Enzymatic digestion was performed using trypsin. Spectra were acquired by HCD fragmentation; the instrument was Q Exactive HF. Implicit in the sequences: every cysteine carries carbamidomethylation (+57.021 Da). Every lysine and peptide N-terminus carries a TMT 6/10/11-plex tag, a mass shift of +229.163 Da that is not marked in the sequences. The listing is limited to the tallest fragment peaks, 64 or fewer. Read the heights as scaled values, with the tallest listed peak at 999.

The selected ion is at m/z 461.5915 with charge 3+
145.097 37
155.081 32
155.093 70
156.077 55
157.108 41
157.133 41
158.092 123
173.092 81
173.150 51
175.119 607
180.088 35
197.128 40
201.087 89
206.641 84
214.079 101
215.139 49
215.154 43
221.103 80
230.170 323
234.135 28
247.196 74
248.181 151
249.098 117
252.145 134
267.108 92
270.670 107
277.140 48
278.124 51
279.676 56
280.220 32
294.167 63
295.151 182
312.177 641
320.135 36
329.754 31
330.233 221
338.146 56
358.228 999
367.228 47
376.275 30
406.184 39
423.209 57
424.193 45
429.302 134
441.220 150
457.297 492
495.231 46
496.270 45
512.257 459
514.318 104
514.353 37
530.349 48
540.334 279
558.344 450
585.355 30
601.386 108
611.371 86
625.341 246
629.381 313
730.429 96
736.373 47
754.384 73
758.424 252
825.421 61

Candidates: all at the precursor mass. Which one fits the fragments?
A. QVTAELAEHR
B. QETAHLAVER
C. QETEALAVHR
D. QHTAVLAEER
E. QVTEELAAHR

A, sequence QVTAELAEHR.

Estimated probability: 99%
Peak assignments: 145.10 = internal TA-CO, 155.08 = internal TA-H2O, 157.11 = y1-H2O, 158.09 = y1-NH3, 173.09 = internal TA, 175.12 = y1, 201.09 = internal AE, 230.17 = intact tag, 249.10 = internal EH-H2O, 267.11 = internal EH, 294.17 = y2-H2O, 295.15 = y2-NH3, 312.18 = y2, 320.14 = internal AEH-H2O, 330.23 = a1, 338.15 = internal AEH, 358.23 = b1, 423.21 = y3-H2O, 424.19 = y3-NH3, 429.30 = a2, 441.22 = y3, 457.30 = b2, 495.23 = y4-NH3, 512.26 = y4, 530.35 = a3, 540.33 = b3-H2O, 558.34 = b3, 601.39 = a4, 611.37 = b4-H2O, 625.34 = y5, 629.38 = b4, 730.43 = a5, 736.37 = y6-H2O, 754.38 = y6, 758.42 = b5, 825.42 = y7